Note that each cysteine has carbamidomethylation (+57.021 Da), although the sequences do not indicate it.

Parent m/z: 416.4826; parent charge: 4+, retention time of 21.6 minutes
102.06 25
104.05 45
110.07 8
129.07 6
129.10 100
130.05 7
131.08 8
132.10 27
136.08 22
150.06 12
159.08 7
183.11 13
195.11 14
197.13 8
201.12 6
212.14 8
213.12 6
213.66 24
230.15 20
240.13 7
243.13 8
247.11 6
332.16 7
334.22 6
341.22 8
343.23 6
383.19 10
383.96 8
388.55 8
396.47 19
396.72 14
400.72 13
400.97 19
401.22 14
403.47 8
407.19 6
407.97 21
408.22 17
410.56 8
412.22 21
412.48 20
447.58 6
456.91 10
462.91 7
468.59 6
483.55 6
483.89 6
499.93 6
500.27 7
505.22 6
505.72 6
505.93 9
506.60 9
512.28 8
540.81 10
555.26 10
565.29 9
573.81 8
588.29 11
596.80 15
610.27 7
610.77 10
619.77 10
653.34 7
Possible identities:
1. KTKISAMKEEKEQL (99%)
Molecular formula: C71H127N19O24S | Calculated monoisotopic mass: 1661.9022 Da | Precursor error: -0.5 ppm | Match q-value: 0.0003 | Protein match: Structural maintenance of chromosomes protein 3 (SMC3, Q9UQE7) | Position in protein: 278-291 | Organism: Homo sapiens
Fragment assignments: 102.06: E immonium, 104.05: M immonium, 132.10: y1, 212.14: b2-H2O, 213.12: b2-NH3, 230.15: b2, 243.13: y2-NH3, 341.22: b3-NH3, 343.23: int(TKI), 412.22: p-NH3 4+, 412.48: p-NH3 4+ 13C, 468.59: b12 3+, 500.27: y4-NH3, 512.28: y13 3+, 565.29: b10-NH3 2+, 573.81: b10 2+, 588.29: y10-NH3 2+, 596.80: y10 2+, 653.34: y11 2+

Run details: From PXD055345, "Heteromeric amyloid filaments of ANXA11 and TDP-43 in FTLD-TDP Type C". Source species: Homo sapiens. Sample details: material: prefrontal cortex, sarkosyl-insoluble filament extract; clinical group: FTLD-TDP type C; extract: sarkosyl-insoluble, chymotrypsin digest; fraction: 1. The proteins had been digested by chymotrypsin. Mass spectrometer Q Exactive Plus, fragmentation HCD.